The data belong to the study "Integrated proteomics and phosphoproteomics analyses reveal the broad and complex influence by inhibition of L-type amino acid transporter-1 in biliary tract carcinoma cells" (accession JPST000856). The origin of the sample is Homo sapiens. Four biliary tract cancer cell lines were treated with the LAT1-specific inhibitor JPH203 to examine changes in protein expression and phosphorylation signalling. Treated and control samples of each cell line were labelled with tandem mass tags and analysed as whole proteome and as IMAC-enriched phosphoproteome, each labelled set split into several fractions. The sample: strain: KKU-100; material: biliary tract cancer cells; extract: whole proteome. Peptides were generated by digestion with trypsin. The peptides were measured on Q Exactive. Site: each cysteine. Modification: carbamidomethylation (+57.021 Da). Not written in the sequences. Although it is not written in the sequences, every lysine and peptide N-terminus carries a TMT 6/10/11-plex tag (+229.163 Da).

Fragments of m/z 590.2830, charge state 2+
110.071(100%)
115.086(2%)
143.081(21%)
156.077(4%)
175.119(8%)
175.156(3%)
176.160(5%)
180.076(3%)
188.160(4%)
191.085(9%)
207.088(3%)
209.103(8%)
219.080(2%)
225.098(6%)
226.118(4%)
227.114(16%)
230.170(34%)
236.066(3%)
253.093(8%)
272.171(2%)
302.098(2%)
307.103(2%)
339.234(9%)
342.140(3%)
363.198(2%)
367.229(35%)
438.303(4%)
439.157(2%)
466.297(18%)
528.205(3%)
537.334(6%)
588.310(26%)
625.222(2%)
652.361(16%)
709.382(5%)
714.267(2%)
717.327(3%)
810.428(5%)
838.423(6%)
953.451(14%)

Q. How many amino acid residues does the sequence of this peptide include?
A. 9 residues in total.

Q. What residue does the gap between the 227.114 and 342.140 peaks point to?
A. Gap: 115.026 | Match: aspartate (D) | Residue mass: 115.027

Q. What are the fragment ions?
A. 110.071 imm(H); 209.103 y2-18; 225.098 internal-DH-28; 227.114 y2; 230.170 whole tag; 253.093 internal-DH; 302.098 internal-DGE; 339.234 a1; 342.140 y3; 367.229 b1; 438.303 a2; 439.157 internal-GEDH; 466.297 b2; 528.205 y5; 537.334 b3; 625.222 y6-18; 652.361 b4; 709.382 b5; 714.267 y7; 810.428 a6; 838.423 b6; 953.451 b7

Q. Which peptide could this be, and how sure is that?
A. {"HVADGEDHA": "99%"}

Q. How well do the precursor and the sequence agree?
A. Calculated m/z 590.2832 implies an error of -0.4 ppm.

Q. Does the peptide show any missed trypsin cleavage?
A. None present.

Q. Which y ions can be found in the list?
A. y2, y3, y5 and y7.